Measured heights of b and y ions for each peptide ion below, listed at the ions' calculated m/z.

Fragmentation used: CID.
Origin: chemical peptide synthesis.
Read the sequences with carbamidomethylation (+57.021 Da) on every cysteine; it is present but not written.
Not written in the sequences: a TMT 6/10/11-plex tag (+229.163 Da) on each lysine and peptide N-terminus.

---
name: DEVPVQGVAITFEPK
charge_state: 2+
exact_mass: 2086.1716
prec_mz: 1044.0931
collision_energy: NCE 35
masses: [345.197, 376.276, 473.328, 474.240, 567.342, 573.308, 595.853, 602.371, 659.882, 670.361, 709.416, 749.440, 757.943, 769.429, 807.477, 850.487, 871.998, 897.488, 954.509, 963.571, 1034.608, 1053.578, 1124.615, 1133.677, 1190.698, 1237.699, 1318.757, 1338.747, 1417.825, 1485.815, 1514.878, 1613.946, 1614.858, 1711.910, 1742.989]
heights: [37, 26, 100, 72, 1, 76, 1, 14, 3, 9, 3, 29, 5, 21, 1, 59, 8, 29, 19, 27, 28, 17, 27, 5, 31, 40, 15, 10, 3, 9, 91, 10, 58, 5, 26]
annotation: ["b1", "y1", "y2", "b2", "y8(2+)", "b3", "y9(2+)", "y3", "y10(2+)", "b4", "y11(2+)", "y4", "y12(2+)", "b5", "y13(2+)", "y5", "y14(2+)", "b6", "b7", "y6", "y7", "b8", "b9", "y8", "y9", "b10", "y10", "b11", "y11", "b12", "y12", "y13", "b13", "b14", "y14"]

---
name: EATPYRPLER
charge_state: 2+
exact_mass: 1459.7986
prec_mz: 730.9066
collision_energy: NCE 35
masses: [359.213, 430.250, 465.761, 474.261, 514.298, 531.298, 551.804, 579.329, 643.851, 670.399, 791.414, 930.516, 947.515, 1031.563, 1102.600, 1157.652, 1286.694]
heights: [19, 14, 2, 12, 30, 23, 60, 7, 100, 7, 5, 21, 23, 5, 14, 5, 74]
annotation: ["b1", "b2", "y7(2+)", "b6(2+)", "y4", "b3", "y9(2+)", "b8(2+)", "b9(2+)", "y5", "b5", "y7", "b6", "y8", "y9", "b8", "b9"]

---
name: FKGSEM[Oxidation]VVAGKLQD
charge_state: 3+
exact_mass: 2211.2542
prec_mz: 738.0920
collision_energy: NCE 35
masses: [504.300, 577.818, 627.352, 676.886, 711.379, 712.405, 789.467, 860.504, 919.544, 959.572, 1058.641]
heights: [40, 50, 70, 100, 60, 60, 70, 90, 10, 40, 10]
annotation: ["b5(2+)", "b6(2+)", "b7(2+)", "b8(2+)", "y11(2+)", "b9(2+)", "y5", "y6", "b11(2+)", "y7", "y8"]

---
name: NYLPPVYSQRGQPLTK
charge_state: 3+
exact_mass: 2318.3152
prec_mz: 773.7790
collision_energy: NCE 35
masses: [344.213, 376.276, 477.323, 507.276, 514.824, 578.854, 590.407, 620.361, 622.370, 687.460, 703.901, 717.413, 724.398, 752.909, 753.435, 801.962, 815.519, 816.938, 850.488, 872.540, 907.030, 913.534, 922.007, 972.531, 988.562, 1028.641, 1076.598, 1163.630, 1243.732, 1602.917, 1699.969]
heights: [11, 8, 6, 34, 1, 2, 2, 66, 4, 28, 6, 4, 14, 21, 14, 15, 1, 9, 100, 12, 28, 8, 3, 5, 22, 2, 4, 1, 1, 2, 3]
annotation: ["b1", "y1", "y2", "b2", "y7(2+)", "y8(2+)", "y3", "b3", "y9(2+)", "y4", "y10(2+)", "b4", "b10(2+)", "b11(2+)", "y11(2+)", "y12(2+)", "y5", "b12(2+)", "y13(2+)", "y6", "y14(2+)", "b6", "b14(2+)", "b15(2+)", "y15(2+)", "y7", "b7", "b8", "y9", "y12", "y13"]